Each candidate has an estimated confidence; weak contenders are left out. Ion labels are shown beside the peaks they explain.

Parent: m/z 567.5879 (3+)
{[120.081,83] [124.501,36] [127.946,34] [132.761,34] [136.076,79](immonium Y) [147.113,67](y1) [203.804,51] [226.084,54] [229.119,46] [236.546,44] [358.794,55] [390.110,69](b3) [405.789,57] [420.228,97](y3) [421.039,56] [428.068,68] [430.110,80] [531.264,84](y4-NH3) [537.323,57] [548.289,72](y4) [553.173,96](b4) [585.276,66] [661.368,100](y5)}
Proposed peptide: C[Carbamidomethyl]DNYMENLLQC[Carbamidomethyl]IK [99%]
Elemental formula: C70H113N19O24S3
Precursor mass error: +3.0 ppm
Matched intensity: 45%
Backbone bonds with an ion: 6 of 12
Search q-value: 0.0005
Source protein: Proline dehydrogenase 1, mitochondrial (Prodh, Q9WU79)
Taxon: Mus musculus
Order taken from the database: C1-N3, M5-L8, C11-I12

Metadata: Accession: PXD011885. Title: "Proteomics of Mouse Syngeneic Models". The biological material was derived from Mus musculus. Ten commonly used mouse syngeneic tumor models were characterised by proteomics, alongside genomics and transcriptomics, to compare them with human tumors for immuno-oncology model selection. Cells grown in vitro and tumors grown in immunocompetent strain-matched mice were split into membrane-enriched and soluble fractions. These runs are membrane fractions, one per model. Sample details: strain: 4T1; tumor type: breast cancer; extract: membrane-enriched fraction. Proteins were cut into peptides with trypsin. Instrument: Q Exactive (fragmentation by HCD).